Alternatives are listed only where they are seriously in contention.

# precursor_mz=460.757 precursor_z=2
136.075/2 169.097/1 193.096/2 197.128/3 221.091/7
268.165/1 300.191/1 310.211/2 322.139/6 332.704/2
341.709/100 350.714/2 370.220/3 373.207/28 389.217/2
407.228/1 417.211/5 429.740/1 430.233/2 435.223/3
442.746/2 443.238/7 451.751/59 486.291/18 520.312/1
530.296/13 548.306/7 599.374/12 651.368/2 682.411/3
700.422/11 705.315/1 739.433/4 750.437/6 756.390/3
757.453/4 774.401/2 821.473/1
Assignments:
m/z 373.207: y3
m/z 486.291: y4
m/z 599.374: y5
m/z 300.191: y5^2
m/z 700.422: y6
m/z 350.714: y6^2
m/z 221.091: b2
m/z 322.139: b3
m/z 435.223: b4
m/z 548.306: b5
m/z 774.401: b7
m/z 682.411: y6-H2O
m/z 341.709: y6-H2O^2
m/z 739.433: y7-H2O
m/z 370.220: y7-H2O^2
m/z 417.211: b4-H2O
m/z 530.296: b5-H2O
m/z 756.390: b7-H2O
m/z 193.096: a2
m/z 407.228: a4
m/z 520.312: a5
m/z 451.751: p-H2O^2
m/z 136.075: Y immonium
Ranking:
- YGTLLPEK (confidence 99%)
Modifications: none; Chemical formula: C43H69N9O13; Theoretical neutral mass: 919.5015 Da; Matched intensity: 89%; Backbone bonds with an ion: 5 of 7; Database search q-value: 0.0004; Precursor neutral mass: 919.499 Da; Stretches of unproven order: Y1-G2, P6-E7

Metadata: The proteins had been digested by trypsin. Fragmentation was carried out by CID, with LTQ Orbitrap Velos as the instrument.